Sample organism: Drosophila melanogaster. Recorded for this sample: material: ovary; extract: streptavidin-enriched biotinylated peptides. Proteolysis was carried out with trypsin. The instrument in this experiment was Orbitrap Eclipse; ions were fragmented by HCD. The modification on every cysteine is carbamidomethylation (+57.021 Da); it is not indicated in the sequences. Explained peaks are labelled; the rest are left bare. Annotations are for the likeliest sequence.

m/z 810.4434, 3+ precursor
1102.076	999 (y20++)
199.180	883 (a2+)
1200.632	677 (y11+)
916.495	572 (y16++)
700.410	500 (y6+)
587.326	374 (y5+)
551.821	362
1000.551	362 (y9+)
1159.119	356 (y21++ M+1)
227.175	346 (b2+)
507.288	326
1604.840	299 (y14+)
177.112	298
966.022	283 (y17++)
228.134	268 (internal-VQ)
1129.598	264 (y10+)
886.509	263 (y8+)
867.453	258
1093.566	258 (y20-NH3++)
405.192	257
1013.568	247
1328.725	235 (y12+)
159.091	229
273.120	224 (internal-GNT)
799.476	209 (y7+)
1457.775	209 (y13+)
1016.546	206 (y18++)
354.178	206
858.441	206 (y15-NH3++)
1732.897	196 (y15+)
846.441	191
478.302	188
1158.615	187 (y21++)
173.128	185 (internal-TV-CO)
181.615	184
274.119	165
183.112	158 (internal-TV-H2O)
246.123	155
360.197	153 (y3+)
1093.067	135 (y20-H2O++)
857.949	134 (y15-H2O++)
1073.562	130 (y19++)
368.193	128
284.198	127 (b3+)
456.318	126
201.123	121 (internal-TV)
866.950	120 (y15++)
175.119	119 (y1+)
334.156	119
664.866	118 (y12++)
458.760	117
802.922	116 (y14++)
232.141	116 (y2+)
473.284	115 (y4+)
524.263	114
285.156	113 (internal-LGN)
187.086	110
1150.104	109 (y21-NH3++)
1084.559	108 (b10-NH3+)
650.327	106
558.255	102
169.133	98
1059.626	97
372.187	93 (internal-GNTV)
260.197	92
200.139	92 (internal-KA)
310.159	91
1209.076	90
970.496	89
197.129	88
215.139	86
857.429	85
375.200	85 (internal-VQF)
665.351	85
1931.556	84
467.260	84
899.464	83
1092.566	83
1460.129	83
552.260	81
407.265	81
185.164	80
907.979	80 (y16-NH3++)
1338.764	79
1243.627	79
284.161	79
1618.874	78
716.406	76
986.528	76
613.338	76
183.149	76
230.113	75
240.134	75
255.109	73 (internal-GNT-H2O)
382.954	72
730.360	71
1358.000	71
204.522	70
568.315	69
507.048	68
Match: ILGNTVVQFEKAENSVLNLQGR (99%)
Elemental formula: C106H177N31O34
Cleavages seen: 21 of 21
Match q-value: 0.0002
Source protein: Vesicle-fusing ATPase 2 (Nsf2, P54351)
Position in protein: 182-203
Organism: Drosophila melanogaster
Residues the ladder does not order: none